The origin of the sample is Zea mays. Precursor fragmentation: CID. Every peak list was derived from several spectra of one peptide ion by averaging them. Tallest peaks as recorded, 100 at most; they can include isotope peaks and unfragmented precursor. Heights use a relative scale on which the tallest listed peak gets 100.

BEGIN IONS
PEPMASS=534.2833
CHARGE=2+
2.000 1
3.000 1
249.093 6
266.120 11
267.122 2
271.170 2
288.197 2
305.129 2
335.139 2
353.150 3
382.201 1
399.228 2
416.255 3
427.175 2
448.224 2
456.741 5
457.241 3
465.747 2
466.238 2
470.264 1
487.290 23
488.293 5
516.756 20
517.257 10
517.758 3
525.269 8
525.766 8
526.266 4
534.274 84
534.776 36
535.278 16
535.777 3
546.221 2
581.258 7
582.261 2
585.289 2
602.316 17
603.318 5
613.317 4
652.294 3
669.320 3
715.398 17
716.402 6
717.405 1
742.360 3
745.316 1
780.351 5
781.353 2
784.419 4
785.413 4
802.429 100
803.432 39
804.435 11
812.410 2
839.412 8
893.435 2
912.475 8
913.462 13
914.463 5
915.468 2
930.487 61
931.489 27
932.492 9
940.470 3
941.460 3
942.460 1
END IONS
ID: HQSIDAQLR
Confidence: confident, 99%
Monoisotopic mass: 1066.5520 Da
Matched intensity: 89%
Interpreted peaks:
y_2: 288.197
y_3: 416.255
y_4: 487.290
y_5: 602.316
y_6: 715.398
y_7: 802.429
y_8: 930.487
y_8²⁺: 465.747
b_2: 266.120
b_3: 353.150
b_4: 466.238
b_5: 581.258
b_6: 652.294
b_7: 780.351
b_8: 893.435
y_2-NH3: 271.170
y_3-NH3: 399.228
y_4-NH3: 470.264
y_5-NH3: 585.289
y_7-H2O: 784.419
y_8-H2O: 912.475
y_8-NH3: 913.462
y_8-H2O²⁺: 456.741
b_2-NH3: 249.093
b_3-H2O: 335.139
b_4-H2O: 448.224
p-H2O²⁺: 525.269
p-NH3²⁺: 525.766
p²⁺: 534.274
b_2+i: 267.122
y_8-H2O²⁺+i: 457.241
y_4+i: 488.293
p-NH3²⁺+i: 526.266
p²⁺+i: 534.776
p²⁺+2i: 535.278
p²⁺+3i: 535.777
b_5+i: 582.261
y_5+i: 603.318
y_6+i: 716.402
y_6+2i: 717.405
b_7+i: 781.353
y_7-H2O+i: 785.413
y_7+i: 803.432
y_7+2i: 804.435
y_8-NH3+i: 914.463
y_8-NH3+2i: 915.468
y_8+i: 931.489
y_8+2i: 932.492